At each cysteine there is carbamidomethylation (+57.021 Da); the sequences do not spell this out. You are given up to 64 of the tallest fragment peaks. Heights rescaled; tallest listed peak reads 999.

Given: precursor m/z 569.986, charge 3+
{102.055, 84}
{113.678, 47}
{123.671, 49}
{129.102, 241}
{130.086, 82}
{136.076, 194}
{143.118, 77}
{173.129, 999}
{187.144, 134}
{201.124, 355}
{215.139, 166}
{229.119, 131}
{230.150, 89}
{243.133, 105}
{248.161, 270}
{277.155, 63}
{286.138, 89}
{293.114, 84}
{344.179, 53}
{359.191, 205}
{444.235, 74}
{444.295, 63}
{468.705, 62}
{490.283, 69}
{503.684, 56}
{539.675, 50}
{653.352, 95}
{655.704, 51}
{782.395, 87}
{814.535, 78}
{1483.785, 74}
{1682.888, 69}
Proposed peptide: SILDLGLTLEYLETK
Est. probability: 90%
Other contenders: nothing close
Elemental formula: C78H130N16O26
Share of listed intensity explained: 83%
Backbone bonds with an ion: 5 of 14
From protein: Pseudouridine-5'-phosphate glycosidase (yeiN, A0A0B7GQT0)
Location: 164-178
Order taken from the database: S1-I2, L3-L9, L12-E13, T14-K15
Matched peaks: immonium E at 102.055, y1-H2O at 129.102, y1-NH3 at 130.086, immonium Y at 136.076, a2 at 173.129, int LT-CO at 187.144, b2 at 201.124, int LT at 215.139, int LD at 229.119, y2-H2O at 230.150, int LE at 243.133, y2 at 248.161, int YL at 277.155, int DLG at 286.138, int EY at 293.114, int TLE at 344.179, y3-H2O at 359.191, y4 at 490.283, y5 at 653.352, y6 at 782.395

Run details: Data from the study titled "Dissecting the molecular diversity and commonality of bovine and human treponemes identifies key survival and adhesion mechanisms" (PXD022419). Sample conditions: material: cell pellet. Digestion enzyme: trypsin. MS used: Q Exactive.